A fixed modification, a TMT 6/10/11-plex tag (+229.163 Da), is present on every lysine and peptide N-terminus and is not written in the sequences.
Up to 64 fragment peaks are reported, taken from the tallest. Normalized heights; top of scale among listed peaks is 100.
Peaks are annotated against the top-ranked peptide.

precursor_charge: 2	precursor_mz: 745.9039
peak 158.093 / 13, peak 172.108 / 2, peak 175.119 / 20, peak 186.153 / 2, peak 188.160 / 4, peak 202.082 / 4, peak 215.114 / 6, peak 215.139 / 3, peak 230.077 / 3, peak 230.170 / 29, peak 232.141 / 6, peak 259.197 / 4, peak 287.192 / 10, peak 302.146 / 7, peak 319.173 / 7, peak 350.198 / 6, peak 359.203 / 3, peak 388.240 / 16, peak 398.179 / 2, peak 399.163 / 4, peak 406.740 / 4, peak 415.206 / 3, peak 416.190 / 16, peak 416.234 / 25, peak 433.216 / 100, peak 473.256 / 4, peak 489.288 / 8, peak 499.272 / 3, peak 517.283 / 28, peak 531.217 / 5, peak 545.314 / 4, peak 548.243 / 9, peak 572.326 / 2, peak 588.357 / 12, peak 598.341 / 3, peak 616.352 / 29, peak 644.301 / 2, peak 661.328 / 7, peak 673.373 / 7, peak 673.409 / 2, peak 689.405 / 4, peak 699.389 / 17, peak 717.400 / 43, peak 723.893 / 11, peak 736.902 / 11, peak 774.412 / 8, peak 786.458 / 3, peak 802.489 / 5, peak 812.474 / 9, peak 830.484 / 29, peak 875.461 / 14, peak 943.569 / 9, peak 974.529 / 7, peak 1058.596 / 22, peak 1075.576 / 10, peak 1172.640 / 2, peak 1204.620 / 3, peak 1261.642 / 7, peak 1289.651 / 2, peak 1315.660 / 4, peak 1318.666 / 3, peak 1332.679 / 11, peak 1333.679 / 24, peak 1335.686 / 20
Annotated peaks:
y1 175.119
y2 232.141
y3 319.173
y4 433.216
y5 548.243
y6 661.328
y7 774.412
y8 875.461
y9 974.529
y10 1075.576
y11 1204.620
b1 287.192
b2 416.234
b3 517.283
b4 616.352
b5 717.400
b6 830.484
b7 943.569
b8 1058.596
b9 1172.640
y1-NH3 158.093
y2-NH3 215.114
y3-NH3 302.146
y4-H2O 415.206
y4-NH3 416.190
y5-NH3 531.217
y6-NH3 644.301
b3-H2O 499.272
b4-H2O 598.341
b5-H2O 699.389
b6-H2O 812.474
a1 259.197
a2 388.240
a3 489.288
a4 588.357
a5 689.405
a6 802.489
prec-H2O++ 736.902
int. NS 202.082
int. TL 215.139
int. DN 230.077
cleaved tag 230.170
Match: GETVTLLDNSGR (prob. 0.99)
Chemical formula: C59[13C]4H108N17[15N]O23
Error: -0.5 ppm
Explained intensity: 81%
Bond coverage: 11 of 11
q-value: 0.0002
Protein match: Short stop, isoform H (shot, A1Z9J3)
Protein's organism: Drosophila melanogaster
Neutral mass: 1489.793 Da
Residues the ladder does not order: none

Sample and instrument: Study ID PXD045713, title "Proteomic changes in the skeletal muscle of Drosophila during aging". This sample is of Drosophila melanogaster origin. Sample details: run type: fraction series; strain: w1118; material: thorax (skeletal muscle), male; mixed conditions: age 1 week and 8 weeks; fraction: 10. Proteolytic enzyme: trypsin. Acquisition details: instrument Orbitrap Fusion, fragmentation HCD.